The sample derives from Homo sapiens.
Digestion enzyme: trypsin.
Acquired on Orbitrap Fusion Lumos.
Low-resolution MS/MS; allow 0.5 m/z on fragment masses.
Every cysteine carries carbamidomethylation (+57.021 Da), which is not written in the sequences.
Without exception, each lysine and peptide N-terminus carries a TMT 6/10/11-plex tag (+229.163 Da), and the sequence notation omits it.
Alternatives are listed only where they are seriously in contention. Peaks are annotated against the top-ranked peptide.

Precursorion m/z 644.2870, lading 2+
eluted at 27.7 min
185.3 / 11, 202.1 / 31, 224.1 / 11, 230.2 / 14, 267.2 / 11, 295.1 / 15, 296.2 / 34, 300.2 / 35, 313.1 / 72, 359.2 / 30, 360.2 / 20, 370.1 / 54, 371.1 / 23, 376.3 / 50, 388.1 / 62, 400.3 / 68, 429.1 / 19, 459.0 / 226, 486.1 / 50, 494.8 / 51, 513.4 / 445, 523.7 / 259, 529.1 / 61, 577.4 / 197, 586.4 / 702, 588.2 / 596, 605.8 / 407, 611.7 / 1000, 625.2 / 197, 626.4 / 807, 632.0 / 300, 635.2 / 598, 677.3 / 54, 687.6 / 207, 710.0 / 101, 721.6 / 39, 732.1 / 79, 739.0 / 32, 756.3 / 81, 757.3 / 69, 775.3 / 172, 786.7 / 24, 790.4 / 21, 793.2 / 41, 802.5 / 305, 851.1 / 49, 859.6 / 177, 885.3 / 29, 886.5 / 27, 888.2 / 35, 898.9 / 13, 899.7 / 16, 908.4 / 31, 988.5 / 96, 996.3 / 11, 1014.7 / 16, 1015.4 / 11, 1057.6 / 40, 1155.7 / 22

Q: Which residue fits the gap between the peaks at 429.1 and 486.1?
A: Observed 57.0, residue mass 57.0, matched to glycine (G).

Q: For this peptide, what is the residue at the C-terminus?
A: Asparagine (N).

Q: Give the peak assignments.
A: precursor-H2O++ (635.2), b3+ (513.4), b6+ (802.5), b5+ (687.6), b7+ (859.6), y7+ (775.3), b8+ (988.5), b2+ (400.3), y4-H3PO4+ (388.1), y7-H3PO4+ (677.3), y4+ (486.1), b9-H3PO4+ (1057.6), y2+ (300.2), y8+ (888.2), y2-H3PO4+ (202.1), y8-H3PO4+ (790.4), y3+ (429.1)

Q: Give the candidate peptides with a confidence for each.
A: GIISSDGES(+79.97)N
Est. probability: 0.99

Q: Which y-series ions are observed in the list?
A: y2, y3, y4, y7 and y8.

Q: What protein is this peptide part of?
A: HIRA-interacting protein 3 (HIRIP3, Q9BW71), residues 547 to 556.

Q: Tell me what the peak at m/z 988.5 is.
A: m/z 988.5 = b8+; the first 8 residues (GIISSDGE), charge 1+.

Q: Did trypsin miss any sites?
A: Missed sites: 0.